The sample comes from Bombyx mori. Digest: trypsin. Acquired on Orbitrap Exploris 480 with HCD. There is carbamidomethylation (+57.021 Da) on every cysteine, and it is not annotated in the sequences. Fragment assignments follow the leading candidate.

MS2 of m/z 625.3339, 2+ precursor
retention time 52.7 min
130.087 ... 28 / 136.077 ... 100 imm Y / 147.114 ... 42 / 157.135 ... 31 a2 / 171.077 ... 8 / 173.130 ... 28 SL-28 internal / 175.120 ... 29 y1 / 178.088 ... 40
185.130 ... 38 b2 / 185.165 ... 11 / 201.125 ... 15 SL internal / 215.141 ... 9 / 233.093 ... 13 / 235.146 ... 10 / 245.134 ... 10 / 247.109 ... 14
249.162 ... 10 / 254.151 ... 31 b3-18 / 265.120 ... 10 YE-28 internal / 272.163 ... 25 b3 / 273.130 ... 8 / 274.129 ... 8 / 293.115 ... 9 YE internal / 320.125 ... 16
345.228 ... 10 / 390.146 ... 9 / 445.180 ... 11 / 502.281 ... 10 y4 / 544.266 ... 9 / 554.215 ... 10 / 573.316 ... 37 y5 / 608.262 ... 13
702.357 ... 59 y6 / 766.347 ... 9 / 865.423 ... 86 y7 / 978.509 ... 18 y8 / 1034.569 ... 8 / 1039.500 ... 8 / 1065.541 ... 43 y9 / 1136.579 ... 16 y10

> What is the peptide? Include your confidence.
IASLYEAQQAR
How sure: secure, 99%

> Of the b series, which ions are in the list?
b2 and b3.

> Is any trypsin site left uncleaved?
No.

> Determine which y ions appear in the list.
y1, y4, y5, y6, y7, y8, y9 and y10.